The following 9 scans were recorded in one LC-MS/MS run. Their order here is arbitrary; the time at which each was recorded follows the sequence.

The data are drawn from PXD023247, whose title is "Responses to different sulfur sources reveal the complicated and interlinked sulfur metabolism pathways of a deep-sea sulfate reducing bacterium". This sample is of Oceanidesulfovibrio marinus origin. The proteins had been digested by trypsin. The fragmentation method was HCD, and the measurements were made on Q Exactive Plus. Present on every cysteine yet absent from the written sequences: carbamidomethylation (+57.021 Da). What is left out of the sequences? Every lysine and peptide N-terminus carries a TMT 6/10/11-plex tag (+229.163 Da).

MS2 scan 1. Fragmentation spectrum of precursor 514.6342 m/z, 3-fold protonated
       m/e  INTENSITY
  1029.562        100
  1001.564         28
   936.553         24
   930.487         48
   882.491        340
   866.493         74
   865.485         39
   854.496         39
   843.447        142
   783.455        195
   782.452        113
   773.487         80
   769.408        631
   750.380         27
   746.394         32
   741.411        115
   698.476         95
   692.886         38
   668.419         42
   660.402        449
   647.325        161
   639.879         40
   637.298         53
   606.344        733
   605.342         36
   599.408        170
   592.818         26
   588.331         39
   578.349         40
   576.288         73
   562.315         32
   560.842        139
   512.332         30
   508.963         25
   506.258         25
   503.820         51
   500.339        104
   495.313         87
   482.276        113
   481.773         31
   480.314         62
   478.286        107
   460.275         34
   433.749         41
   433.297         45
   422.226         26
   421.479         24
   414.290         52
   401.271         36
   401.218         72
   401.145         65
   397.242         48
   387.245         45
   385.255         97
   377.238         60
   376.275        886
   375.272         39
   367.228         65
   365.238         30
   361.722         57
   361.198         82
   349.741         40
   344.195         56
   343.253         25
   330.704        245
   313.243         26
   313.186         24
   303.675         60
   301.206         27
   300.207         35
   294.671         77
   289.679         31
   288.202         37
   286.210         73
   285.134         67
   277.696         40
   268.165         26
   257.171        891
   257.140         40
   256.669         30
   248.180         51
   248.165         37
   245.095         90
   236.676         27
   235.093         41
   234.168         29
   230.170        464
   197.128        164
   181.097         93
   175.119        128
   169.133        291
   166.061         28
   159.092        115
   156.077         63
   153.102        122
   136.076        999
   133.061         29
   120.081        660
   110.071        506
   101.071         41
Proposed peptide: FTQYLFHK
Estimated probability: 0.99
Interpreted peaks: 101.07 [imm Q] | 110.07 [imm H] | 120.08 [imm F] | 136.08 [imm Y] | 230.17 [intact tag] | 257.14 [FH-CO internal] | 257.17 [y2++] | 285.13 [FH internal] | 330.70 [y3++] | 376.28 [y1+] | 377.24 [b1+] | 387.25 [y4++] | 460.28 [b2-H2O+] | 478.29 [b2+] | 506.26 [TQYL internal] | 508.96 [p-NH3+++] | 578.35 [a3+] | 588.33 [b3-H2O+] | 606.34 [b3+] | 660.40 [y3+] | 741.41 [a4+] | 769.41 [b4+] | 773.49 [y4+] | 854.50 [a5+] | 882.49 [b5+] | 936.55 [y5+] | 1001.56 [a6+] | 1029.56 [b6+]
RT (min): 42.3

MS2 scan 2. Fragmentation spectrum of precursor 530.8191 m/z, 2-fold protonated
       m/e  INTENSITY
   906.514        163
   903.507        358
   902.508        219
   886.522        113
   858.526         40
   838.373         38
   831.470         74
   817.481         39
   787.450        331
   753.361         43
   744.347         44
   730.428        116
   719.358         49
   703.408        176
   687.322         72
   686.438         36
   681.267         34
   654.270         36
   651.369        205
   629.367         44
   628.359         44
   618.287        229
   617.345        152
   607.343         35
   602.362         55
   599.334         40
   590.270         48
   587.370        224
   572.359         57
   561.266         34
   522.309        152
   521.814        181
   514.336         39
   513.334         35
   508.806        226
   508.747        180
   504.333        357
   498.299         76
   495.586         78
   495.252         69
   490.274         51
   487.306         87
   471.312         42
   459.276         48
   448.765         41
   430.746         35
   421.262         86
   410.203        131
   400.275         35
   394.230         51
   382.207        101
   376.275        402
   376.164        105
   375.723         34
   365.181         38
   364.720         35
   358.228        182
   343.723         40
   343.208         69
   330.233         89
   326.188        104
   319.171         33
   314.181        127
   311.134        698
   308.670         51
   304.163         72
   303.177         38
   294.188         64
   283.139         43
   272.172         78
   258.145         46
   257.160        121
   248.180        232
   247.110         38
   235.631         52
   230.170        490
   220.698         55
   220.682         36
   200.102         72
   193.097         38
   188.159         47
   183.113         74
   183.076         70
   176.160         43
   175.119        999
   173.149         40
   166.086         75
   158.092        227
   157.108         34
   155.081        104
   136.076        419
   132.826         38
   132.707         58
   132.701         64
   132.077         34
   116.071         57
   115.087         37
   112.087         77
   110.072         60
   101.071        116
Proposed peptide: QTGTLGVR
Estimated probability: 0.99
Interpreted peaks: 101.07 [imm Q] | 112.09 [imm R-NH3] | 157.11 [y1-H2O+] | 158.09 [y1-NH3+] | 175.12 [y1+] | 230.17 [intact tag] | 257.16 [y2-NH3+] | 314.18 [y3-NH3+] | 330.23 [a1+] | 358.23 [b1+] | 459.28 [b2+] | 521.81 [p-H2O++] | 522.31 [p-NH3++] | 599.33 [b4-H2O+] | 602.36 [y6+] | 617.35 [b4+] | 703.41 [y7+] | 730.43 [b5+] | 787.45 [b6+] | 858.53 [a7+] | 886.52 [b7+]
RT (min): 15.3

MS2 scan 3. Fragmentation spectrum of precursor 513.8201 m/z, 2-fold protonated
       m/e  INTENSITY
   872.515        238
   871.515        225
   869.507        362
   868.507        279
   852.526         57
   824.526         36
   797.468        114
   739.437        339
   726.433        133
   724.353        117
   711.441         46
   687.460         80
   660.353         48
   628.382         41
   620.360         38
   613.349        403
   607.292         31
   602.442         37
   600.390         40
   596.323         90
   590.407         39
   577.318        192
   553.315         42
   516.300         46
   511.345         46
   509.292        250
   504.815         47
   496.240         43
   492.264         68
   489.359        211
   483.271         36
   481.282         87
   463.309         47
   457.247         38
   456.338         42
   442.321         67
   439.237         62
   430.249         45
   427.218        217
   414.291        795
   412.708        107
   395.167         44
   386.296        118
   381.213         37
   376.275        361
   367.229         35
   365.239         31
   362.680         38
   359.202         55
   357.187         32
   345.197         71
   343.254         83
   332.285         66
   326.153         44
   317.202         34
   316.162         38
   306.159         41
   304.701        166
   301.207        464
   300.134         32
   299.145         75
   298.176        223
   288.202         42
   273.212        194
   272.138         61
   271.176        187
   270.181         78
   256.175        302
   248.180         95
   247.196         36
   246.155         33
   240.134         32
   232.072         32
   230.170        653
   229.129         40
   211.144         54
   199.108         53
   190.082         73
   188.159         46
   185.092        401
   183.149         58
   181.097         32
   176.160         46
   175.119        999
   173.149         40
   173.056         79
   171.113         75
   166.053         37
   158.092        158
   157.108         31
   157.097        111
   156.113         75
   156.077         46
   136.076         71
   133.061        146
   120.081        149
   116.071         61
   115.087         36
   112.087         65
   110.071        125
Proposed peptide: ALPPMLR
Estimated probability: 0.95
Interpreted peaks: 112.09 [imm R-NH3] | 157.11 [y1-H2O+] | 158.09 [y1-NH3+] | 175.12 [y1+] | 230.17 [intact tag] | 271.18 [y2-NH3+] | 273.21 [a1+] | 288.20 [y2+] | 301.21 [b1+] | 326.15 [PPM internal] | 386.30 [a2+] | 414.29 [b2+] | 439.24 [LPPM internal] | 504.82 [p-H2O++] | 511.35 [b3+] | 516.30 [y4+] | 596.32 [y5-NH3+] | 613.35 [y5+] | 711.44 [a5+] | 726.43 [y6+] | 739.44 [b5+] | 824.53 [a6+] | 852.53 [b6+]
RT (min): 37.0

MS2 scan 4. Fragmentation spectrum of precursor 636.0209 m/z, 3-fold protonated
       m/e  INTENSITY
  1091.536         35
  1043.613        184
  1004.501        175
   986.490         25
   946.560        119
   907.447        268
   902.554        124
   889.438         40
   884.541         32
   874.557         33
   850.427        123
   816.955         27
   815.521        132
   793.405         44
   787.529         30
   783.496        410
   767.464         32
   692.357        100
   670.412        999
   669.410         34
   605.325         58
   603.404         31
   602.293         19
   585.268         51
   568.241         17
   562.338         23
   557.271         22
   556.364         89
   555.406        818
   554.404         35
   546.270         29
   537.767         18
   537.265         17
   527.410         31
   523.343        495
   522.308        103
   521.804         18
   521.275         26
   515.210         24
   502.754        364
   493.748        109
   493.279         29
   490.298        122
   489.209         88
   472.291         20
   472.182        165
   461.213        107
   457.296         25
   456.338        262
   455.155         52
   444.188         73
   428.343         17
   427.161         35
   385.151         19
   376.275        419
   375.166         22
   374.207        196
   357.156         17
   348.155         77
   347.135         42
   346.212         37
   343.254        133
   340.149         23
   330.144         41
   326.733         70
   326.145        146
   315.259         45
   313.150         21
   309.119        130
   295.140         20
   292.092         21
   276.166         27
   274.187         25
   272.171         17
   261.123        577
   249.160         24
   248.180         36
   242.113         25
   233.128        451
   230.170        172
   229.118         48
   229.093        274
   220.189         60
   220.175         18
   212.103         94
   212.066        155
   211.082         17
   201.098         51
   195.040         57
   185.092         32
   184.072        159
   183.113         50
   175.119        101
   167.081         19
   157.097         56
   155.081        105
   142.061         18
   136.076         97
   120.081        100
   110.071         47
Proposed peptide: IIVPYSPGGTSDTLTR
Estimated probability: 0.99
Interpreted peaks: 136.08 [imm Y] | 175.12 [y1+] | 212.10 [PGG internal] | 230.17 [intact tag] | 242.11 [SPG internal] | 276.17 [y2+] | 313.15 [PGGT internal] | 315.26 [a1+] | 330.14 [PYS-H2O internal] | 343.25 [b1+] | 348.16 [PYS internal] | 428.34 [a2+] | 456.34 [b2+] | 472.29 [y4-H2O+] | 490.30 [y4+] | 493.75 [y10-H2O++] | 502.75 [y10++] | 515.21 [PGGTSD internal] | 527.41 [a3+] | 537.27 [y11-H2O++] | 537.77 [y11-H2O++ iso1] | 546.27 [y11++] | 555.41 [b3+] | 605.33 [y5+] | 692.36 [y6+] | 787.53 [a5+] | 793.41 [y7+] | 815.52 [b5+] | 850.43 [y8+] | 874.56 [a6+] | 884.54 [b6-H2O+] | 889.44 [y9-H2O+] | 902.55 [b6+] | 907.45 [y9+] | 986.49 [y10-H2O+] | 1004.50 [y10+] | 1091.54 [y11+]
RT (min): 42.6

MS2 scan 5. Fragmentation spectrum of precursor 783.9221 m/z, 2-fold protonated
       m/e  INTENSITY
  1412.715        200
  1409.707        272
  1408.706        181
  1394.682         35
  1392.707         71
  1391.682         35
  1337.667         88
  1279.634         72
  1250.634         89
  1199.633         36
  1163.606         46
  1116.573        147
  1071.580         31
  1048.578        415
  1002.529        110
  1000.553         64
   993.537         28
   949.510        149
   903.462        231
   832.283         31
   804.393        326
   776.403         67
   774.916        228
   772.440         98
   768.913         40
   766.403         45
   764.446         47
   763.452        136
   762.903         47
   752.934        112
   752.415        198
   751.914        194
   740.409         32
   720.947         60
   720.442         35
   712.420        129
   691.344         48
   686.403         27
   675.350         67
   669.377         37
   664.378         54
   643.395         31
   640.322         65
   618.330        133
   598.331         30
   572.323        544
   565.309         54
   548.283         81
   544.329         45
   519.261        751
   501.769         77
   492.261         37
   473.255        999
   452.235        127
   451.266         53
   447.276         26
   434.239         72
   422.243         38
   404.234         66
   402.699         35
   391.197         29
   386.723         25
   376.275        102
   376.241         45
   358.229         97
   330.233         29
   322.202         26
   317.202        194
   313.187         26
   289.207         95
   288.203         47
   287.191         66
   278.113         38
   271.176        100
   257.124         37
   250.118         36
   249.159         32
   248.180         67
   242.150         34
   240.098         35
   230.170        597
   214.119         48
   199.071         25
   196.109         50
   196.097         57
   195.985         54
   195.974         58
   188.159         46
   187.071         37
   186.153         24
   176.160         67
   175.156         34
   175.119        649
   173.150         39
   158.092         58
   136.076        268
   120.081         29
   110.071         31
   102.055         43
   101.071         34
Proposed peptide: SSDVGEVVNYIR
Estimated probability: 0.99
Interpreted peaks: 102.06 [imm E] | 136.08 [imm Y] | 158.09 [y1-NH3+] | 175.12 [y1+] | 187.07 [GE internal] | 214.12 [VN internal] | 230.17 [intact tag] | 250.12 [NY-CO internal] | 271.18 [y2-NH3+] | 278.11 [NY internal] | 288.20 [y2+] | 289.21 [a1+] | 313.19 [VVN internal] | 317.20 [b1+] | 376.24 [a2+] | 391.20 [NYI internal] | 404.23 [b2+] | 434.24 [y3-NH3+] | 451.27 [y3+] | 519.26 [b3+] | 548.28 [y4-NH3+] | 565.31 [y4+] | 618.33 [b4+] | 664.38 [y5+] | 675.35 [b5+] | 763.45 [y6+] | 774.92 [p-H2O++] | 776.40 [a6+] | 804.39 [b6+] | 903.46 [b7+] | 949.51 [y8+] | 1002.53 [b8+] | 1048.58 [y9+] | 1116.57 [b9+] | 1163.61 [y10+] | 1250.63 [y11+] | 1279.63 [b10+]
RT (min): 36.2

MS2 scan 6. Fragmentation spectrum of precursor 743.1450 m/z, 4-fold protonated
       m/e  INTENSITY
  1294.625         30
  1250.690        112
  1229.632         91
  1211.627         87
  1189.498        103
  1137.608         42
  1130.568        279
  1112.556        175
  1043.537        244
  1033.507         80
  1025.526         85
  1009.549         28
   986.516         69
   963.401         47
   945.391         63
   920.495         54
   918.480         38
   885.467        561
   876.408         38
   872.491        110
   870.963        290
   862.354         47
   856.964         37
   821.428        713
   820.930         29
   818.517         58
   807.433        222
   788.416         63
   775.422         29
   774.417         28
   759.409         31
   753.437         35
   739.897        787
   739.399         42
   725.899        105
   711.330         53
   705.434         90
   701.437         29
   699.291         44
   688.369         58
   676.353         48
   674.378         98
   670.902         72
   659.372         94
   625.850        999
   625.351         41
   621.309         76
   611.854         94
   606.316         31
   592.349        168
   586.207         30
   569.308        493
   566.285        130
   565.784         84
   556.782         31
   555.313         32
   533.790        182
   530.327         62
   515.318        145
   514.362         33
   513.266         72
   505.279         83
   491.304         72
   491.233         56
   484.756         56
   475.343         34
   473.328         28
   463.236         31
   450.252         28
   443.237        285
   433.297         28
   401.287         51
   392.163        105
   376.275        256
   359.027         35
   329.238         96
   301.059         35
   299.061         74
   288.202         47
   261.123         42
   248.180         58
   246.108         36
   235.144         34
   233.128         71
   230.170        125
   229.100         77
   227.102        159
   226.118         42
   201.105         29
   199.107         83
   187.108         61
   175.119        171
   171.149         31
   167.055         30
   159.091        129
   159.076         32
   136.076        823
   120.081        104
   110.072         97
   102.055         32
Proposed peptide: ETLDALHGALPMYVVSGTPEEELLR
Estimated probability: 0.99
Interpreted peaks: 102.06 [imm E] | 110.07 [imm H] | 136.08 [imm Y] | 159.08 [GT internal] | 175.12 [y1+] | 187.11 [VS internal] | 199.11 [TP internal] | 201.11 [PM-CO internal] | 227.10 [PE internal] | 229.10 [PM internal] | 230.17 [intact tag] | 246.11 [SGT internal] | 288.20 [y2+] | 392.16 [PMY internal] | 401.29 [y3+] | 443.24 [y7++] | 484.76 [y8-H2O++] | 491.23 [PMYV internal] | 505.28 [b7++] | 513.27 [y9-H2O++] | 530.33 [y4+] | 533.79 [b8++] | 556.78 [y10-H2O++] | 565.78 [y10++] | 569.31 [b9++] | 606.32 [y11-H2O++] | 625.85 [b10++] | 659.37 [y5+] | 674.38 [b11++] | 688.37 [b4+] | 739.90 [b12++] | 759.41 [b5+] | 788.42 [y6+] | 821.43 [b13++] | 870.96 [b14++] | 872.49 [b6+] | 885.47 [y7+] | 920.50 [b15++] | 986.52 [y8+] | 1009.55 [b7+] | 1025.53 [y9-H2O+] | 1043.54 [y9+] | 1112.56 [y10-H2O+] | 1130.57 [y10+] | 1137.61 [b9+] | 1211.63 [y11-H2O+] | 1229.63 [y11+] | 1250.69 [b10+]
RT (min): 54.1

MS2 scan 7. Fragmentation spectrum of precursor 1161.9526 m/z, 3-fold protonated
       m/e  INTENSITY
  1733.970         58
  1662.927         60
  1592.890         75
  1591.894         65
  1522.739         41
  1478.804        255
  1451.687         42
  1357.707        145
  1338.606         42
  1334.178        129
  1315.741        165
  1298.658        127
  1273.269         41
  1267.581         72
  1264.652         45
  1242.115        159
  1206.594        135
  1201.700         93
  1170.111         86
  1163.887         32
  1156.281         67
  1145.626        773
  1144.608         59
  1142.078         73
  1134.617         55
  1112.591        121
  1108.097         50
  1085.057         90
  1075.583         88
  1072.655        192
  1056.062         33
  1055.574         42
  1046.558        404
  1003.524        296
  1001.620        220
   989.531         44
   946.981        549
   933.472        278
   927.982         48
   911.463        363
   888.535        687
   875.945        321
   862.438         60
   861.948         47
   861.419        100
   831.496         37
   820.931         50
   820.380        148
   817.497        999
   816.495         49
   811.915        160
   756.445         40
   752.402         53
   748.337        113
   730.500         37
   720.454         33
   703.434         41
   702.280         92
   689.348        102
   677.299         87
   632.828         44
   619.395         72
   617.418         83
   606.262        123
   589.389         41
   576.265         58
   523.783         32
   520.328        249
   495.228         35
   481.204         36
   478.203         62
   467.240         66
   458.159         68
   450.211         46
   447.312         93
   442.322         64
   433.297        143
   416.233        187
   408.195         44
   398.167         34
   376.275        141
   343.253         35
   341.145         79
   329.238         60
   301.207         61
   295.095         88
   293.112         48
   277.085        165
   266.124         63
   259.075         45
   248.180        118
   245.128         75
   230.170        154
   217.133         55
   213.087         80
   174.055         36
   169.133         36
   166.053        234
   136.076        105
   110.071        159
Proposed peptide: ADCIMILVPDQHQAAIYNEAIAPTVSGK
Estimated probability: 0.99
Interpreted peaks: 110.07 [imm H] | 136.08 [imm Y] | 213.09 [PD internal] | 230.17 [intact tag] | 266.12 [QH internal] | 301.21 [b1+] | 341.15 [PDQ internal] | 376.28 [y1+] | 416.23 [b2+] | 433.30 [y2+] | 478.20 [PDQH internal] | 520.33 [y3+] | 576.27 [b3+] | 606.26 [PDQHQ internal] | 619.40 [y4+] | 677.30 [PDQHQA internal] | 689.35 [b4+] | 811.92 [b12++] | 817.50 [y6+] | 875.95 [b13++] | 888.54 [y7+] | 911.46 [b14++] | 933.47 [b6+] | 946.98 [b15++] | 1001.62 [y8+] | 1003.52 [b16++] | 1046.56 [b7+] | 1072.66 [y9+] | 1085.06 [b17++] | 1112.59 [y19-H2O++] | 1142.08 [b18++] | 1145.63 [b8+] | 1156.28 [p-NH3+++] | 1170.11 [y20++] | 1201.70 [y10+] | 1206.59 [b19++] | 1242.12 [b20++] | 1298.66 [b21++] | 1315.74 [y11+] | 1334.18 [b22++] | 1357.71 [b10+] | 1478.80 [y12+] | 1591.89 [y13+] | 1592.89 [y13+ iso1] | 1662.93 [y14+] | 1733.97 [y15+]
RT (min): 51.3

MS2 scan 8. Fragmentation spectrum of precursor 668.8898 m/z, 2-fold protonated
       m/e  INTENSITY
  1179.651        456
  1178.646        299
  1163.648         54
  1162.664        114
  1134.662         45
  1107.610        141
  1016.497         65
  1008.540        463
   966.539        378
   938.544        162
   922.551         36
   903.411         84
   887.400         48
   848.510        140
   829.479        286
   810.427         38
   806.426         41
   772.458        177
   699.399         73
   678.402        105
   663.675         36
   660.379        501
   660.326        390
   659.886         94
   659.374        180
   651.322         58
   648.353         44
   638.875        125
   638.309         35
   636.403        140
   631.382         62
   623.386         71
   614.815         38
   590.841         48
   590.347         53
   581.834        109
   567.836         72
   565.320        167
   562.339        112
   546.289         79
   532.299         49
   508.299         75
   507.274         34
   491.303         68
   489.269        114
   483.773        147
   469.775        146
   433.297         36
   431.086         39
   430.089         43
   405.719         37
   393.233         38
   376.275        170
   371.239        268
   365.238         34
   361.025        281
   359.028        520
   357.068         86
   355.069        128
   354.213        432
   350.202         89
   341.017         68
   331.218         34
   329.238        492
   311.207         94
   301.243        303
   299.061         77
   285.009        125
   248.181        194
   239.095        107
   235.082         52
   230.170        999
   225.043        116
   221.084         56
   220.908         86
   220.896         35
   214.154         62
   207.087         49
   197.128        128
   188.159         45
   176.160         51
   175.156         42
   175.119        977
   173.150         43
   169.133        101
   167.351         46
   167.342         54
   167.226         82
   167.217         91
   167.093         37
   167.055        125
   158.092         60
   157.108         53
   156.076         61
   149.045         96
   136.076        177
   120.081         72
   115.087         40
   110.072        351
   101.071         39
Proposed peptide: VCGLIGHPVR
Estimated probability: 0.99
Interpreted peaks: 110.07 [imm H] | 157.11 [y1-H2O+] | 158.09 [y1-NH3+] | 169.13 [PV-CO internal] | 175.12 [y1+] | 197.13 [PV internal] | 230.17 [intact tag] | 301.24 [a1+] | 329.24 [b1+] | 354.21 [y3-NH3+] | 371.24 [y3+] | 483.77 [b7++] | 489.27 [b2+] | 508.30 [y4+] | 532.30 [b8++] | 546.29 [b3+] | 565.32 [y5+] | 581.83 [b9++] | 631.38 [a4+] | 659.37 [b4+] | 659.89 [p-H2O++] | 660.38 [p-NH3++] | 678.40 [y6+] | 772.46 [b5+] | 829.48 [b6+] | 848.51 [y8+] | 938.54 [a7+] | 966.54 [b7+] | 1008.54 [y9+] | 1134.66 [a9+] | 1162.66 [b9+]
RT (min): 26.7

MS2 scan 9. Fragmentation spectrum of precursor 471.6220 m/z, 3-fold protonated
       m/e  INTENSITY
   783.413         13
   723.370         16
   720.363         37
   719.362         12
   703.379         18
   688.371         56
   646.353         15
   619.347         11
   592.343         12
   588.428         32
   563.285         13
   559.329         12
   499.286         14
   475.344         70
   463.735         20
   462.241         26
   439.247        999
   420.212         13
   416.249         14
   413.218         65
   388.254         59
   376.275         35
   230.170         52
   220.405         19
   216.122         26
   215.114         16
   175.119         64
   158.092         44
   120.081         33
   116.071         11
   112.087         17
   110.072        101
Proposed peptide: DTLEHLVK
Estimated probability: 0.99
Interpreted peaks: 110.07 [imm H] | 230.17 [intact tag] | 376.28 [y1+] | 413.22 [b5++] | 475.34 [y2+] | 559.33 [b3+] | 588.43 [y3+] | 688.37 [b4+]
RT (min): 30.6